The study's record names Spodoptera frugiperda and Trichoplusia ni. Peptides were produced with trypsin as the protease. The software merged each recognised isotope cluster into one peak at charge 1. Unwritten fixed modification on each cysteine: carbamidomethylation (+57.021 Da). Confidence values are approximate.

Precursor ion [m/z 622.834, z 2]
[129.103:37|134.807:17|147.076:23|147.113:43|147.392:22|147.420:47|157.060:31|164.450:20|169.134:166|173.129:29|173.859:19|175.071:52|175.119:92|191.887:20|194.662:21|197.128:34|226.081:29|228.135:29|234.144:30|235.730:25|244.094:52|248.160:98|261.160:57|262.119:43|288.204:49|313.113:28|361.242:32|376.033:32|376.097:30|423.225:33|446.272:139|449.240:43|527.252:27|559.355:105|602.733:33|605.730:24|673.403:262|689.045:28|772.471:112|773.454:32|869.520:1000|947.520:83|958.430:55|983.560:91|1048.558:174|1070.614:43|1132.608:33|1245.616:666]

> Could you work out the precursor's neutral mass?
The neutral mass is 1243.653 Da, from (m/z − 1.00728) × 2.

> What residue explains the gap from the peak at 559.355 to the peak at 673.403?
The difference is 114.048, which corresponds to asparagine (N), residue mass 114.043.

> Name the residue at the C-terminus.
Arginine (R)

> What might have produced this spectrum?
SSSNPVNLSLAR, 99%

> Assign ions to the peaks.
147.076 -> a2+, 157.060 -> b2-H2O+, 169.134 -> internal PV-CO, 175.071 -> b2+, 175.119 -> y1+, 197.128 -> internal PV, 228.135 -> internal NL, 244.094 -> b3-H2O+, 446.272 -> y4+, 559.355 -> y5+, 673.403 -> y6+, 772.471 -> y7+, 869.520 -> y8+, 983.560 -> y9+, 1070.614 -> y10+

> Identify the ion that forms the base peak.
The signal at m/z 869.520 corresponds to y8+, namely the last 8 residues (PVNLSLAR), charge 1+.